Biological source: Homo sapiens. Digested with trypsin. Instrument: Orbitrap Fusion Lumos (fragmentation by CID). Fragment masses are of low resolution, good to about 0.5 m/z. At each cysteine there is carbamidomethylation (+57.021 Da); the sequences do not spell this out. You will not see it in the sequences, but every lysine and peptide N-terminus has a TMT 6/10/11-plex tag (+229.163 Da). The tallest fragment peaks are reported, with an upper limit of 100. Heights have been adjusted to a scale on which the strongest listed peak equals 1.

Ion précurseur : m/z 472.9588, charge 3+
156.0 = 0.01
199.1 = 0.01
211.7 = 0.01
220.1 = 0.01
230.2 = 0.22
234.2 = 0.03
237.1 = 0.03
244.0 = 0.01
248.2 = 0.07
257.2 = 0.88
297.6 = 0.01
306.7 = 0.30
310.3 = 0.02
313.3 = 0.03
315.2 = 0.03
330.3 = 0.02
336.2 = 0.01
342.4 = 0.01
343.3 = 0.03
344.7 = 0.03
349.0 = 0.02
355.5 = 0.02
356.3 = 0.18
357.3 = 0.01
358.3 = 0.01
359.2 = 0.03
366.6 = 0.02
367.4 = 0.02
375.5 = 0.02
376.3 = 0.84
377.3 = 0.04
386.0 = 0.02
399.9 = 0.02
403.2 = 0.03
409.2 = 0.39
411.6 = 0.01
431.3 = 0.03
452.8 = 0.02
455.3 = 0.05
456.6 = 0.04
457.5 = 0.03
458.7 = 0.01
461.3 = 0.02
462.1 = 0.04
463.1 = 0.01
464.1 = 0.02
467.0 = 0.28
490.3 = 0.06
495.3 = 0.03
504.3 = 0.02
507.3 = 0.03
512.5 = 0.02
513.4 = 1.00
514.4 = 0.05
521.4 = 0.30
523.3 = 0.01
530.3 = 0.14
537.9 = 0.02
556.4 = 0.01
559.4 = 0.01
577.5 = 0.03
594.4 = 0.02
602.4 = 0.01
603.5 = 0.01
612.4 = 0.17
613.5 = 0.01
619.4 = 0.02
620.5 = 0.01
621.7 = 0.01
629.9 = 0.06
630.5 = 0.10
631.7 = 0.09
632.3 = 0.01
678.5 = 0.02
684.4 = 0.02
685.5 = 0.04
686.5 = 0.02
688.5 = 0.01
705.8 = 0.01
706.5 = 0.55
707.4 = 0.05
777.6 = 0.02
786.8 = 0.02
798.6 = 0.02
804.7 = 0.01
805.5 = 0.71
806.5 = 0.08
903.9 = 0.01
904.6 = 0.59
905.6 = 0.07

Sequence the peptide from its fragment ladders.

The precursor ion at m/z 472.9588 carries charge 3+, so its neutral mass is 1415.855 Da.

y series, read from the C-terminus, starting from water plus a proton (19.018):
y1 376.3: +357.3 = K(+229.16)
y2 513.4: +137.1 = H
y3 612.4: +99.0 = V
Delta (MH+ - last y): 804.5 = unidentified residues

Beginning at a proton (1.007), read the b ions from the N-terminus:
b1 343.3: +342.3 = L/I with the terminal +229.16
b3 577.5: +234.2 = a mass that would fit A + Y, or F + S, or H + P, or M(+15.99) + S
b4 706.5: +129.0 = E
b5 805.5: +99.0 = V
b6 904.6: +99.1 = V
What remains between the final b ion and the whole peptide (MH+, less water)? 494.3 = a mass that would fit H + K(+229.16)

The steps fix L(234.2 Da)EVVHK, where a mass stands for residues that they leave open. Read L as L or I.

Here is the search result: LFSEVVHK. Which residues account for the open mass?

234.2 Da is FS, whose residues add up to 234.100.
Whole peptide: calculated 1415.854 Da, measured 1415.855.

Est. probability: 99%
Ion assignments:
513.4	y2
257.2	y2++
376.3	y1
805.5	b5
904.6	b6
706.5	b4
306.7	y3++
521.4	b7++
467.0	prec-H2O+++
356.3	y4++
612.4	y3
806.5	b5 isotope
905.6	b6 isotope
707.4	b4 isotope
514.4	y2 isotope
377.3	y1 isotope
315.2	a1
577.5	b3
343.3	b1
537.9	y7++
594.4	y3-H2O
613.5	y3 isotope